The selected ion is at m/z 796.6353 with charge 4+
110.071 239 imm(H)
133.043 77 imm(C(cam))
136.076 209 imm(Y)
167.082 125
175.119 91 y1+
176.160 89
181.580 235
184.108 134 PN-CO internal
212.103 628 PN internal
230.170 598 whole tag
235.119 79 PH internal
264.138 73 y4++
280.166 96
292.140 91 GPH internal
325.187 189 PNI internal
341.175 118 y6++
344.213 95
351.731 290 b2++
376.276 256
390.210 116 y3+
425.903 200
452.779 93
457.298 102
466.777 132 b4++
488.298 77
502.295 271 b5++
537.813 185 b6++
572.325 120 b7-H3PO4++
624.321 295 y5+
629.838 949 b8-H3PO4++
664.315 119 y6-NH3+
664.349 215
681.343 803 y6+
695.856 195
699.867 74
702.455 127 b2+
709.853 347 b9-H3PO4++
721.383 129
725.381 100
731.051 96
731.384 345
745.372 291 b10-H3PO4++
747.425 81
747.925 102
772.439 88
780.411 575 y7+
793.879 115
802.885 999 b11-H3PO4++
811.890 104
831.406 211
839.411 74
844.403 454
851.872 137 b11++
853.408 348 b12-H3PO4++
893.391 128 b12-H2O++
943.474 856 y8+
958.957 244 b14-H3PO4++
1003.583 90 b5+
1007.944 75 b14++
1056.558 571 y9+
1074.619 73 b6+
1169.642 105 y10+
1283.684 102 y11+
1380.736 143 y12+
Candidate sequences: {"[+229.1629]-K[+229.1629]DETAAS[+79.9663]DC[+57.0215]ADTPNILYVGPHQSR": 0.99}
PTMs: a TMT 6/10/11-plex tag on the N-terminus, a TMT 6/10/11-plex tag on K1, phosphorylation on S7 and carbamidomethylation on C9; Formula: C126[13C]8H214N35[15N]2O48PS; Precursor mass error: +0.4 ppm; Species: Plasmodium falciparum; Precursor neutral mass: 3182.512 Da

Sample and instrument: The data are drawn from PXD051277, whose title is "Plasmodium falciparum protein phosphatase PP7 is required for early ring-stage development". The sample analysed here came from Plasmodium falciparum 3D7. Experimental condition: strain: 3D7 DiCre PP7-HA:loxP; material: schizonts (saponin-lysed parasite pellet); medium: RPMI 1640 with Albumax II in human erythrocytes; extract: SMOAC phosphopeptide enrichment, basic reversed-phase fractionation; tmt channels: vehicle (DMSO) vs rapamycin-induced PP7 disruption, 5 each; fraction: fraction 4. Cleavage enzyme: trypsin. The instrument was Orbitrap Eclipse, and the fragmentation method was HCD.